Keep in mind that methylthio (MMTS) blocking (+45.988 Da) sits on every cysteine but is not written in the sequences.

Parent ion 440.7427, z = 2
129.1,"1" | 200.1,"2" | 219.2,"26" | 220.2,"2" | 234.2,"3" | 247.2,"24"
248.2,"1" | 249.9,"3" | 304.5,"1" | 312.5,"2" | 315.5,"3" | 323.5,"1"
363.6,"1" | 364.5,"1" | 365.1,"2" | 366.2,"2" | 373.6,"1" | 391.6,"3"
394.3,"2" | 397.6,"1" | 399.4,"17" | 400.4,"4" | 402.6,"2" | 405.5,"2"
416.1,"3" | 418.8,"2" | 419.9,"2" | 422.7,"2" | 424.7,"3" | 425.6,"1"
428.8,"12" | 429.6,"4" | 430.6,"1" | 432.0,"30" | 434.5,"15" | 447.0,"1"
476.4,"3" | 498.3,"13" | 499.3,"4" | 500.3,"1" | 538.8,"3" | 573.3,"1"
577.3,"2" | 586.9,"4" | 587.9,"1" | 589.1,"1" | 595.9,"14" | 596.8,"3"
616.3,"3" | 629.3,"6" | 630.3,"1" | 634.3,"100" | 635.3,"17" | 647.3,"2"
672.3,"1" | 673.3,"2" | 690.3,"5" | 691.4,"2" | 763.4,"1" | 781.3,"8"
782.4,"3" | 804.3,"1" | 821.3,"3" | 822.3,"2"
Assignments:
219.2	a2
234.2	y2
247.2	b2
432.0	parent-H2O++
476.4	y4
577.3	y5
616.3	y6-H2O
629.3	b6-H2O
630.3	b6-H2O isotope
634.3	y6
635.3	y6 isotope
781.3	y7
782.4	y7 isotope
Rank 1: VFGTIESK - high
Modified residues: none; Molecular formula: C40H65N9O13; Monoisotopic mass: 879.4702 Da; Mass error: +0.8 ppm; Backbone bonds with an ion: 5 of 7; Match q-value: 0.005; Protein's organism: Bemisia tabaci; Residues whose order the peaks leave open: I5-E6, S7-K8

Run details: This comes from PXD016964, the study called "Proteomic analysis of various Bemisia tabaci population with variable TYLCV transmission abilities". Organism: Bemisia tabaci. Proteins were subjected to digestion with trypsin. The instrument was LTQ Orbitrap Velos. MS2 resolution: low (0.5 m/z tolerance).